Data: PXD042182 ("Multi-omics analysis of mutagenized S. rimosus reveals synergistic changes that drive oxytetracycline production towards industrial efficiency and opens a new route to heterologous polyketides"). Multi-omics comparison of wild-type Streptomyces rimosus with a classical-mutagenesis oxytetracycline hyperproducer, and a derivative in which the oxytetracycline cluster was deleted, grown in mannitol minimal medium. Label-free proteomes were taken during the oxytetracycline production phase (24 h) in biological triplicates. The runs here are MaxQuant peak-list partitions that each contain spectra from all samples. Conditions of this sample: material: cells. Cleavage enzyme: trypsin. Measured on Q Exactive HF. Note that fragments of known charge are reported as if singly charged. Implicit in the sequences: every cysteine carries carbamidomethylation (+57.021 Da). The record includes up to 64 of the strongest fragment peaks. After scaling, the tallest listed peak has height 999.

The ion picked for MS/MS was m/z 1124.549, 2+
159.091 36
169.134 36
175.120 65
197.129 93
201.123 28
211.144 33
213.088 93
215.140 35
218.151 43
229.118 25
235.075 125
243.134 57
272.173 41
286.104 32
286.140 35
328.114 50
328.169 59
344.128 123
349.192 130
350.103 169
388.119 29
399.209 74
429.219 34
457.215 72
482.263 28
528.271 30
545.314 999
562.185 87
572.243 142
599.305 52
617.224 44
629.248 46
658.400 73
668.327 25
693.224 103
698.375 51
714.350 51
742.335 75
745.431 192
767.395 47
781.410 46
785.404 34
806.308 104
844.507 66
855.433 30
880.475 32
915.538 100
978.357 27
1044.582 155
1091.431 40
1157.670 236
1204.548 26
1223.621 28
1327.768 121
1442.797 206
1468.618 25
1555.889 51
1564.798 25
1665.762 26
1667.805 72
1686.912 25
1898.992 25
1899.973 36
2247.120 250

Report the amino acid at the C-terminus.
K, lysine.

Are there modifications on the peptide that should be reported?
Yes, modified as follows: oxidation on M1.

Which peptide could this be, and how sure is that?
1. M(+15.99)SDPDMIDGIIEAVSIPVMAK [99%]

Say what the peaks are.
- PV-CO internal, 169.134
- PV internal, 197.129
- y2-NH3, 201.123
- IP internal, 211.144
- DP internal, 213.088
- IE-CO internal, 215.140
- y2, 218.151
- ID internal, 229.118
- b2, 235.075
- IE internal, 243.134
- b3-CH4SO, 286.104
- IDG internal, 286.140
- DPD internal, 328.114
- PVM internal, 328.169
- PDM internal, 344.128
- y3, 349.192
- b3, 350.103
- PVMA internal, 399.209
- PDMI internal, 457.215
- y5, 545.314
- b5, 562.185
- PDMID internal, 572.243
- y6, 658.400
- b6, 693.224
- y7, 745.431
- b7, 806.308
- y8, 844.507
- y9, 915.538
- b9, 978.357
- y10, 1044.582
- b10, 1091.431
- y11, 1157.670
- y13, 1327.768
- y14, 1442.797
- y15, 1555.889
- y16, 1686.912
- y18, 1898.992